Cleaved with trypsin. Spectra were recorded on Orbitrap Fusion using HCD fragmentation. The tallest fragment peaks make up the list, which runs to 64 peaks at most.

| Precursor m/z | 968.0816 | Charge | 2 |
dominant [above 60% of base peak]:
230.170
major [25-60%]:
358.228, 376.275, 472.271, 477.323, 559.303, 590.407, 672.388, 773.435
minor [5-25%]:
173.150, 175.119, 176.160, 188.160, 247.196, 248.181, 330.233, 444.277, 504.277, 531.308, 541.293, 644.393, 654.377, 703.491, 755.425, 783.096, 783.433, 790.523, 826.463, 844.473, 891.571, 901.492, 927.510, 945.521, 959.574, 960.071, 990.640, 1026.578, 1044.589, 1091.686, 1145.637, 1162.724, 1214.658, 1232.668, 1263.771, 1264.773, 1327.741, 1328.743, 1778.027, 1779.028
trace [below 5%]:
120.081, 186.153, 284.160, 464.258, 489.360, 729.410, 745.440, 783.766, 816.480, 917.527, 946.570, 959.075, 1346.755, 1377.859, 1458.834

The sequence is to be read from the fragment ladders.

A neutral mass of 1934.149 Da follows from the precursor at m/z 968.0816 with charge 2+.

y fragments, read from the C-terminus, starting with one water and one proton (19.018):
y1 376.275: +357.257 = K(+229.16)
y2 477.323: +101.048 = T
y3 590.407: +113.084 = L/I
y4 703.491: +113.084 = L/I
y5 790.523: +87.032 = S
y6 891.571: +101.048 = T
y7 990.640: +99.069 = V
y8 1091.686: +101.046 = T
y9 1162.724: +71.038 = A
y10 1263.771: +101.047 = T
Last y ion to MH+: 671.38 = unidentified residues

Start at 1.007 (a proton) and follow the b series from the N-terminus:
b1 358.228: +357.221 = Q with the terminal +229.16
b2 472.271: +114.043 = N
b3 559.303: +87.032 = S
b4 672.388: +113.085 = L/I
b5 773.435: +101.047 = T
b6 844.473: +71.038 = A
b7 945.521: +101.048 = T
b8 1044.589: +99.068 = V
b9 1145.637: +101.048 = T
b10 1232.668: +87.031 = S
b12 1458.834: +226.166 = a gap consistent with L/I + L/I
Last b -> MH+ - H2O (whole peptide): 458.31 = a gap that could be K(+229.16) + T

We match the spectrum to (tmt)-QNSITATVTSILTK(tmt), calculated mass 1934.145 Da. These steps cannot tell L from I.

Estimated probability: 99%
Matched peaks:
y1	376.275
y2	477.323
y3	590.407
y4	703.491
y5	790.523
y6	891.571
y7	990.640
y8	1091.686
y9	1162.724
y10	1263.771
b1	358.228
b2	472.271
b3	559.303
b4	672.388
b5	773.435
b6	844.473
b7	945.521
b8	1044.589
b9	1145.637
b10	1232.668
b12	1458.834
b3-18	541.293
b4-18	654.377
b5-18	755.425
b6-18	826.463
b7-18	927.510
b8-18	1026.578
b10-18	1214.658
b11-18	1327.741
a1	330.233
a2	444.277
a3	531.308
a4	644.393
a5	745.440
a6	816.480
a7	917.527
precursor-18^2	959.075
precursor-17^2	959.574
intact tag	230.170
precursor-17^2 iso1	960.071
y10 iso1	1264.773
b11-18 iso1	1328.743